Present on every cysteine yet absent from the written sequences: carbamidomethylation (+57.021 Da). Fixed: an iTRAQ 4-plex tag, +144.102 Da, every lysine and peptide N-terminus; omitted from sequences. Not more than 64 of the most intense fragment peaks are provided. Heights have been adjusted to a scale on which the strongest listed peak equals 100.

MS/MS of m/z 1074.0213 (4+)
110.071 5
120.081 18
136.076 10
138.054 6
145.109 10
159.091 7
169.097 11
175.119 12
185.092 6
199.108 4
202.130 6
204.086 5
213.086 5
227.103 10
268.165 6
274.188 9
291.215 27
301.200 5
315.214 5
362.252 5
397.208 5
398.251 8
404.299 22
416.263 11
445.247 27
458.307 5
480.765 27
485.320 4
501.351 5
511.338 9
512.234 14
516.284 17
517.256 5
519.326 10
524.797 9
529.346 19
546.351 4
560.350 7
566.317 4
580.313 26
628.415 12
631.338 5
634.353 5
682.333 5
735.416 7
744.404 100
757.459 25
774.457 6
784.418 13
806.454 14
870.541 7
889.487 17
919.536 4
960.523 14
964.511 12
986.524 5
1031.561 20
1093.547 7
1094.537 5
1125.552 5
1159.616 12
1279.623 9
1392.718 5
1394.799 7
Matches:
1) KEVEDAAQFATTDPEPAVEDIANYLYHQDPPFEVR 90%
Mods: only the fixed ones
Elemental formula: C187[13C]6H286N46[15N]2O63
Error: -5.4 ppm
Share of listed intensity explained: 54%
Backbone bonds with an ion: 9 of 34
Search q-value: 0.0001
Protein: Pyruvate dehydrogenase E1 component subunit alpha, testis-specific form, mitochondrial (Pdha2, P35487)
Location: 345-379
Measured neutral mass: 4292.056 Da
Residues whose order the peaks leave open: K1-E2, V3-E4, F9-D29, P30-E33
Labelled peaks:
110.071	immonium H
120.081	immonium F
136.076	immonium Y
145.109	tag ion
169.097	PA internal
175.119	y1
185.092	DP-CO internal
199.108	PE-CO internal
213.086	DP internal
227.103	PE internal
268.165	PAV internal
274.188	y2
397.208	EPAV internal
445.247	b5(2+)
480.765	b6(2+)
512.234	PAVED internal
516.284	b7(2+)
546.351	b2
580.313	b8(2+)
744.404	y6
774.457	b4
889.487	b5
960.523	b6
1031.561	b7
1159.616	b8

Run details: Source organism: Mus musculus. Sample conditions: material: sperm; itraq mix: Cmtm4 knockout and wild type. Protease for the digest: trypsin. Run on Q Exactive.